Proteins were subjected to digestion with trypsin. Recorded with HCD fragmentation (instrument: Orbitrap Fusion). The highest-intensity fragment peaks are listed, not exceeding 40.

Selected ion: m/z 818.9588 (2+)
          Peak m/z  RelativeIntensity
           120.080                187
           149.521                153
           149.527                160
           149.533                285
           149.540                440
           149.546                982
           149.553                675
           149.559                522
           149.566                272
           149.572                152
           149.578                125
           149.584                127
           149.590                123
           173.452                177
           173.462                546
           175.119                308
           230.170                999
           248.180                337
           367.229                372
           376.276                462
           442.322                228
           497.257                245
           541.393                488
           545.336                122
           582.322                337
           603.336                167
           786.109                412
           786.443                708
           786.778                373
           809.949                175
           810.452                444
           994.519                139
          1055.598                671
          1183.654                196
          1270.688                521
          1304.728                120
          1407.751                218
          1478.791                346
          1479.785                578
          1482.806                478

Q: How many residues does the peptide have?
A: Its length is 12 residues.

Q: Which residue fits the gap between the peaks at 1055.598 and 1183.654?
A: The step is 128.056; glutamine (Q) has residue mass 128.059 and matches it.

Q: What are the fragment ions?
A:
mz,ion
175.12,y1+
230.17,whole tag
367.23,b1+
497.26,b6++
545.34,y5+
582.32,b3+
603.34,b8++
809.95,parent-H2O++
810.45,parent-NH3++
1055.60,y9+
1183.65,y10+
1270.69,y11+
1304.73,b9+

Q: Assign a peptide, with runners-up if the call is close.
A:
1. [TMT6plex]-HSQPWQVLVASR (confidence 99%)

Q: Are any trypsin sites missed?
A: Zero missed sites.